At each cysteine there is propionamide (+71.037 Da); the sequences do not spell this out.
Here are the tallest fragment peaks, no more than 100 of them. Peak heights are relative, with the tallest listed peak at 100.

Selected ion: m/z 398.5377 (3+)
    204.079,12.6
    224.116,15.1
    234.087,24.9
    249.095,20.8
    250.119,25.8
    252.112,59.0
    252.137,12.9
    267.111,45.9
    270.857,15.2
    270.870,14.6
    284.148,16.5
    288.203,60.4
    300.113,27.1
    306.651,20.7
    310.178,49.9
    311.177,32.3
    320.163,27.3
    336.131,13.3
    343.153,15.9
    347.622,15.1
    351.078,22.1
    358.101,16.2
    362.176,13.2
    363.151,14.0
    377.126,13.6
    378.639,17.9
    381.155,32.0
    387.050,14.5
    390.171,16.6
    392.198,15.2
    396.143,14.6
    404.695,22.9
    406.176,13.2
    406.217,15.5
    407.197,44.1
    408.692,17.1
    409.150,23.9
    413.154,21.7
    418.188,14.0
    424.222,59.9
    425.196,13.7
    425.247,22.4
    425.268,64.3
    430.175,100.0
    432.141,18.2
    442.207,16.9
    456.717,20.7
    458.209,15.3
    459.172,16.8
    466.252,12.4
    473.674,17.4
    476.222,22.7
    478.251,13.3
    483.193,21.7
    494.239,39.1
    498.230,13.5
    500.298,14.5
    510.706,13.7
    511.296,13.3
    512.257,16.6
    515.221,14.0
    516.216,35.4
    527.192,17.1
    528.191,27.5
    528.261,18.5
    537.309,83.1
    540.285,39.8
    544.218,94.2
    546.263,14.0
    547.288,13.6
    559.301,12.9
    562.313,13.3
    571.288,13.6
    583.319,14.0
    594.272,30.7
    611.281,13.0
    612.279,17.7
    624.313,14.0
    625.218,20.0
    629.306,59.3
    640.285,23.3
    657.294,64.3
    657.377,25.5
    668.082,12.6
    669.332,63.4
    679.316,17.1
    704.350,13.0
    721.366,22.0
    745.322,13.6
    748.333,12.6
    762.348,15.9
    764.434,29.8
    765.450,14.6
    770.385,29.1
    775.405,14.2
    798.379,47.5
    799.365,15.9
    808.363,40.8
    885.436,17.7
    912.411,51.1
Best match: YEHNIINYK
Confidence in the match: 0.98
Competing matches: none
Modified residues: none | Formula: C55H80N14O16 | Precursor mass error: +3.0 ppm | Intensity explained: 29% | Backbone bonds with an ion: 5 of 8 | Protein match: Alpha-actinin-2 (ACTN2, P35609) | Residues: 681-689 | Cleavage: one end was not made by the enzyme | Order not fixed by the main ion series: Y1-H3, Y8-K9
Identified fragments:
ion	m/z
y2	310.178
EHN internal	381.155
y3-NH3	407.197
y3	424.222
b3	430.175
EHNI internal	494.239
b4-NH3	527.192
y4	537.309
b4	544.218
a5	629.306
b5-NH3	640.285
b5	657.294
y6	764.434
b6	770.385

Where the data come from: Taxon: Homo sapiens. Experimental condition: material: cerebral cortex; clinical group: Alzheimer disease; extract: sarkosyl-insoluble fraction. Proteolysis: trypsin. Instrument used: timsTOF Pro.